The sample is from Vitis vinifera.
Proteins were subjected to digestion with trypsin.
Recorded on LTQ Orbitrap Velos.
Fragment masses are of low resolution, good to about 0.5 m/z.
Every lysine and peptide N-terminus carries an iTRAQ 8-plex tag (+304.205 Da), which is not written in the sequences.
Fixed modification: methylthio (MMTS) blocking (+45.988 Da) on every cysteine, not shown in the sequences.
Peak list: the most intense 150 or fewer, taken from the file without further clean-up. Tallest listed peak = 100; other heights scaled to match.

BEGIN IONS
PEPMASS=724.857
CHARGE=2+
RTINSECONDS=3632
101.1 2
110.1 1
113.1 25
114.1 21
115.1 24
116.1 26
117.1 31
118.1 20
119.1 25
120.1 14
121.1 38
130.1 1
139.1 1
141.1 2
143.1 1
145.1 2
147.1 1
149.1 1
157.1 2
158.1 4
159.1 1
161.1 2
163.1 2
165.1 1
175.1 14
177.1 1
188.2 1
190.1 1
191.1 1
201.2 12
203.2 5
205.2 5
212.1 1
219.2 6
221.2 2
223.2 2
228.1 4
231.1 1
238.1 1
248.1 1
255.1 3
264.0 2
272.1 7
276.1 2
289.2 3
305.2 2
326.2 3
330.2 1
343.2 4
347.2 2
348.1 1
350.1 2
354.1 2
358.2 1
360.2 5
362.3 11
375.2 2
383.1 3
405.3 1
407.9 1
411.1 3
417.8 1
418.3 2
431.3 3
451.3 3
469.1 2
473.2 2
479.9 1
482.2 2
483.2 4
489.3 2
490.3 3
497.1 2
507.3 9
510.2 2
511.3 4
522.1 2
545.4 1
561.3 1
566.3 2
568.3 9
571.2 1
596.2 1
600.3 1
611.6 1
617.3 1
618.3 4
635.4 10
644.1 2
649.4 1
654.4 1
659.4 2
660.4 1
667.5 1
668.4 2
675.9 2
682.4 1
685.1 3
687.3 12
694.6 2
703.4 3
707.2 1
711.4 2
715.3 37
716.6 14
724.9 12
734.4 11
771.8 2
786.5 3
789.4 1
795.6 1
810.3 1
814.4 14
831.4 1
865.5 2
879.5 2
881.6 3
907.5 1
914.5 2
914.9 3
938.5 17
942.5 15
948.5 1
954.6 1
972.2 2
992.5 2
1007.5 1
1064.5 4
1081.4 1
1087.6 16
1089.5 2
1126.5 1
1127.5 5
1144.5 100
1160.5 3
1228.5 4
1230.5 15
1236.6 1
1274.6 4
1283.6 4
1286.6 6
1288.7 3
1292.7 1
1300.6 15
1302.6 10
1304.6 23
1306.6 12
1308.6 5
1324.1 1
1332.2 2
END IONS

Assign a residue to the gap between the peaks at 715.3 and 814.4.
A difference of 99.1 is observed; it matches valine (V), residue mass 99.1.

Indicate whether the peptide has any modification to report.
No reportable modification.

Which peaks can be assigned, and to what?
175.1 → y1 +R
289.2 → y2 +N
360.2 → y3 +A
507.3 → y4 +F
635.4 → y5 +Q
734.4 → y6 +V
881.6 → y7 +F
938.5 → y8 +G
1087.6 → y9 +C
362.3 → b1 +G
511.3 → b2 +C
568.3 → b3 +G
715.3 → b4 +F
814.4 → b5 +V
942.5 → b6 +Q
1089.5 → b7 +F
1160.5 → b8 +A
1274.6 → b9 +N
157.1 → y1-H2O
158.1 → y1-NH3
272.1 → y2-NH3
343.2 → y3-NH3
489.3 → y4-H2O
490.3 → y4-NH3
618.3 → y5-NH3
483.2 → a2
687.3 → a4
786.5 → a5
914.5 → a6

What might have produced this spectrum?
GCGFVQFANR
Assignment confidence: 0.99
Could also be: nothing close